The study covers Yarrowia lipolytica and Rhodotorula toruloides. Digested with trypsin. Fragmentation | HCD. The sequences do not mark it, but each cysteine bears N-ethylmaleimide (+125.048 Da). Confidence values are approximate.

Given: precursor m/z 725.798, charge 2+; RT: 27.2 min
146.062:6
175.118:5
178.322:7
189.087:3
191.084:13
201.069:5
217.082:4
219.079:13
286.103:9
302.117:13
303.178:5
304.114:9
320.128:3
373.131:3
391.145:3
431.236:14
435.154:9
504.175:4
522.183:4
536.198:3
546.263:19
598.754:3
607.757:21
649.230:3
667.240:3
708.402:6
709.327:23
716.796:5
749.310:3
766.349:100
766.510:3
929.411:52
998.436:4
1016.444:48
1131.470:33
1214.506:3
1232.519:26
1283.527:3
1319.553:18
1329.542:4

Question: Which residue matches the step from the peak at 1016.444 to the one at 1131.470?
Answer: Peak-to-peak difference 115.026; matches aspartate (D), residue mass 115.027.

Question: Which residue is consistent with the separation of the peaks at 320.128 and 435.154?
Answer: Gap of 115.026 observed, consistent with residue mass 115.027 for aspartate (D).

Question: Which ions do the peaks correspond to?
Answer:
* 175.118 = y1+
* 189.087 = internal ST
* 191.084 = a2+
* 201.069 = b2-H2O+
* 217.082 = internal TD
* 219.079 = b2+
* 286.103 = internal STD-H2O
* 302.117 = b3-H2O+
* 303.178 = y2+
* 304.114 = internal STD
* 320.128 = b3+
* 391.145 = internal STDS
* 431.236 = y3+
* 435.154 = b4+
* 504.175 = b5-H2O+
* 522.183 = b5+
* 546.263 = y4+
* 607.757 = y10-H2O++
* 667.240 = b6-H2O+
* 709.327 = y5+
* 716.796 = parent-H2O++
* 766.349 = y6+
* 929.411 = y7+
* 998.436 = y8-H2O+
* 1016.444 = y8+
* 1131.470 = y9+
* 1214.506 = y10-H2O+
* 1232.519 = y10+
* 1319.553 = y11+

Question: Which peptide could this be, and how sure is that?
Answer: MSTDSYGYDQQR (99%)

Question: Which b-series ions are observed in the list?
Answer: b2, b3, b4 and b5.

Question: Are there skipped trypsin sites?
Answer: None present.

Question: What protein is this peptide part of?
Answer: Protein transport protein sec16 (RHTO0S_05e03576g, A0A061AS85, Rhodotorula toruloides), residues 1231 to 1242 (shared; other genes: 2).